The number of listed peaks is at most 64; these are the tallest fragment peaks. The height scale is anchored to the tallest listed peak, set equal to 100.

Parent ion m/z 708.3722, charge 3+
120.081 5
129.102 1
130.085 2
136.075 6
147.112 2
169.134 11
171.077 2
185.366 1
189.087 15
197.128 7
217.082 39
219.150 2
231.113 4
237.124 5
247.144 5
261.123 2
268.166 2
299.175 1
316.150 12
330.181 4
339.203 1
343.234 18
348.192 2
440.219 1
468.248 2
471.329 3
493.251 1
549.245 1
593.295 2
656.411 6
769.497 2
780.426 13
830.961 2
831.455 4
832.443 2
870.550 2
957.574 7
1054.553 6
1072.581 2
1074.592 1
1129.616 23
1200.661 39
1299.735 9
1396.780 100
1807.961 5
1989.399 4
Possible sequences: {"SEVFTYPVAGDSTLGQKPVK": "99%"}
Modifications: none
Molecular formula: C96H151N23O31
Theoretical neutral mass: 2122.0946 Da
Precursor error: +0.1 ppm
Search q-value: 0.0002
Order taken from the database: S1-E2, F4-T5, G10-D11, G15-Q16, P18-V19
Marked peaks:
- 147.112: y1
- 343.234: y3
- 471.329: y4
- 656.411: y6
- 769.497: y7
- 870.550: y8
- 957.574: y9
- 1129.616: y11
- 1200.661: y12
- 1299.735: y13
- 1396.780: y14
- 780.426: y15^2
- 1807.961: y17
- 217.082: b2
- 316.150: b3
- 129.102: y1-H2O
- 130.085: y1-NH3
- 189.087: a2
- 169.134: internal PV-CO
- 197.128: internal PV
- 219.150: internal VF-CO
- 247.144: internal VF
- 261.123: internal YP
- 268.166: internal PVA
- 330.181: internal VFT-H2O
- 348.192: internal VFT
- 120.081: immonium F
- 136.075: immonium Y

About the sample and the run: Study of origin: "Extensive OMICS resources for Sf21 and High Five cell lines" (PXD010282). Species listed for the study: Spodoptera frugiperda and Trichoplusia ni. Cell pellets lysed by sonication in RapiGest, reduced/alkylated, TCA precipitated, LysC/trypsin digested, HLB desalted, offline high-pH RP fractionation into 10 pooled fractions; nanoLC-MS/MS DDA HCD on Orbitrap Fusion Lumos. The sample: strain: High Five; material: cells; extract: tryptic peptides, high pH reversed-phase prefractionated; method: MaxQuant Andromeda peak list, HCD FTMS. Enzyme used for proteolysis: trypsin. The software merged each recognised isotope cluster into one peak at charge 1.